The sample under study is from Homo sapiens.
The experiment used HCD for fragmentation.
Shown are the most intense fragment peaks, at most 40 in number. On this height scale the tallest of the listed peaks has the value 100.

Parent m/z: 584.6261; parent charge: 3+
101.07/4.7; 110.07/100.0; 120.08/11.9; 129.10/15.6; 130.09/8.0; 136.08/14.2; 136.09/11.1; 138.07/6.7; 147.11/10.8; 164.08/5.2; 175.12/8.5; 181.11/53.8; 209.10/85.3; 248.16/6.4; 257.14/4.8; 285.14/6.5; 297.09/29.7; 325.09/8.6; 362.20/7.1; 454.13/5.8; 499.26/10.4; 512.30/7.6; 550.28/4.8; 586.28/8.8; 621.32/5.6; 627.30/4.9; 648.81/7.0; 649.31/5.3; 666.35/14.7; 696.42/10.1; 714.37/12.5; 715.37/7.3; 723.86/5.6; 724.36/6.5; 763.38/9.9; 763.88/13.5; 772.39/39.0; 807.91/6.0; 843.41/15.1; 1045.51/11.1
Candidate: HAPN[Deamidated]GRPFFIDHNTK
How sure: near certain
Modifications: deamidation on N4; Elemental formula: C79H114N24O22; Precursor mass error: +1.4 ppm; Organism: Homo sapiens; Order taken from the database: G5-D11
Matched peaks:
Imm-H: 110.07
Imm-F: 120.08
y(1)-18: 129.10
y(1)-17: 130.09
y(1): 147.11
a(2): 181.11
b(2): 209.10
y(2): 248.16
y(3): 362.20
y(4): 499.26
b(11)^2: 627.30
y(11)^2: 666.35
y(12)^2: 723.86
y(12)^2+i: 724.36
y(13)-18^2: 763.38
y(13)-17^2: 763.88
y(13)^2: 772.39
y(14)^2: 807.91